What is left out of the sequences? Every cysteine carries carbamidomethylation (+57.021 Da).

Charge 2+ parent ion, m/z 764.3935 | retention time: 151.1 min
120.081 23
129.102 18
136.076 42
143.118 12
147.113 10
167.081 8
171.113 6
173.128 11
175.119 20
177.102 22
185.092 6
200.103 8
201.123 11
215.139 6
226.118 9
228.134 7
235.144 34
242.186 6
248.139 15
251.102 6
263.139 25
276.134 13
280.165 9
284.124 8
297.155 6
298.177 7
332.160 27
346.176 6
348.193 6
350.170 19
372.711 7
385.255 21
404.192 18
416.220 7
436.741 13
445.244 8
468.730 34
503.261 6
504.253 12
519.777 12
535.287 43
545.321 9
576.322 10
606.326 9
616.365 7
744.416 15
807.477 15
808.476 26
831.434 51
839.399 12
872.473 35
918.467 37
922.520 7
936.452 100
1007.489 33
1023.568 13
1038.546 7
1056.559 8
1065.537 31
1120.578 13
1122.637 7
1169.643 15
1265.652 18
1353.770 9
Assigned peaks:
120.081,imm. F
129.102,y1-H2O
136.076,imm. Y
147.113,y1
235.144,a2
263.139,b2
297.155,PQA internal
332.160,b3-H2O
348.193,SLF internal
350.170,b3
416.220,y7^2+
445.244,b4-H2O
535.287,y4
606.326,y5
831.434,y7
918.467,y8
1065.537,y9
1265.652,y11
Suggested sequence: VYSLFSPQAPQYK
Probability correct: 0.99
Elemental formula: C73H106N16O20; Theoretical neutral mass: 1526.7769 Da; Error: -2.9 ppm; Matched intensity: 39%; Bond coverage: 8 of 12; Precursor neutral mass: 1526.772 Da; Stretches of unproven order: V1-Y2, P7-Q8, P10-Y12

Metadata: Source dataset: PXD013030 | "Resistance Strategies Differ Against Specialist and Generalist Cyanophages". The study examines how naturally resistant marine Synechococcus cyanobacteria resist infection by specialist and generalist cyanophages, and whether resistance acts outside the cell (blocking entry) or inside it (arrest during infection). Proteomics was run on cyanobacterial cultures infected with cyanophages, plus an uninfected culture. Sample details: organism: Synechococcus; treatment: uninfected. Protease: trypsin. The measurements used Q Exactive as the mass spectrometer and HCD for fragmentation.